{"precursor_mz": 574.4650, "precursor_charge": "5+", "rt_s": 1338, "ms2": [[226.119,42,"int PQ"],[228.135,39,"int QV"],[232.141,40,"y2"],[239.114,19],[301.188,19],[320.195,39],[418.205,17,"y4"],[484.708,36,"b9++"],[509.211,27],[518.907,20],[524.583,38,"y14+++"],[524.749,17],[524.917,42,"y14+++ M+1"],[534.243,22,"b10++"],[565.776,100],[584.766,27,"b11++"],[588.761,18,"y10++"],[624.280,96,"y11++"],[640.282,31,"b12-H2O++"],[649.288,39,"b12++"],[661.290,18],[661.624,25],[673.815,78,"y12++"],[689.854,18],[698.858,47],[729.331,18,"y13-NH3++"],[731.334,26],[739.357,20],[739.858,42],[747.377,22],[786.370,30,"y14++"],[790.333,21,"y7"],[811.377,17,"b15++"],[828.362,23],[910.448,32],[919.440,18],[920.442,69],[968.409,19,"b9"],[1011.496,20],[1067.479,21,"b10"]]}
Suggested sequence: KGHEENGDTVTEPQVAEEKNEEAN[Deamidated]GR
Assignment confidence: 90%
Formula: C115H182N36O50
Share of listed intensity explained: 53%
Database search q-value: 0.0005

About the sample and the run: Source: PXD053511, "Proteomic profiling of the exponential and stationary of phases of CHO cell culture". Species of origin: Cricetulus griseus. For digestion, trypsin was used. The fragmentation method was HCD, and the measurements were made on Orbitrap Eclipse.